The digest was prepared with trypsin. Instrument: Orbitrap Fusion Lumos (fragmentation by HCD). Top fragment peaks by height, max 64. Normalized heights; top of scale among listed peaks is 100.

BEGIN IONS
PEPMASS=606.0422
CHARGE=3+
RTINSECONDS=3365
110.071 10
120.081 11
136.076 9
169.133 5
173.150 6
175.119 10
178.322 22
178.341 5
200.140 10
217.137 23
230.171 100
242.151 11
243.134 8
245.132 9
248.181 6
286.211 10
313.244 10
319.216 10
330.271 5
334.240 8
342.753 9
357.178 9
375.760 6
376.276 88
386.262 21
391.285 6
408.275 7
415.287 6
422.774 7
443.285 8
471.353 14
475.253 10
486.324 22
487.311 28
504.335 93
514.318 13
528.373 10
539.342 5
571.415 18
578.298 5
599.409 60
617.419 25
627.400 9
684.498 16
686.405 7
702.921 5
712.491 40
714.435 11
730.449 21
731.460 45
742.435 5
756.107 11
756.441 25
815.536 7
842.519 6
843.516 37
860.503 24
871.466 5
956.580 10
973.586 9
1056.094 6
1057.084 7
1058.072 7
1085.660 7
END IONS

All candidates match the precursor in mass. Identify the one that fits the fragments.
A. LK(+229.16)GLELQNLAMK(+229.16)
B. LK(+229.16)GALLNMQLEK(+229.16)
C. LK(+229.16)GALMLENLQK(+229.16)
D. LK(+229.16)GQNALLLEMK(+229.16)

LK(+229.16)GALMLENLQK(+229.16), option C. Matches (b and y ions) = 3 for A, 5 for B, 11 for C and 3 for D.

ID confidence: 99%
Peak annotations:
y1: 376.28
y2: 504.34
y3: 617.42
y4: 731.46
y5: 860.50
y6: 973.59
b2: 471.35
b3: 528.37
b4: 599.41
b5: 712.49
b8: 1085.66
y2-H2O: 486.32
y2-NH3: 487.31
y4-NH3: 714.44
a4: 571.42
a5: 684.50
internal LM-CO: 217.14
internal LQ: 242.15
internal LE: 243.13
internal LM: 245.13
internal LEN: 357.18
internal K(+229.16)G: 415.29
intact tag: 230.17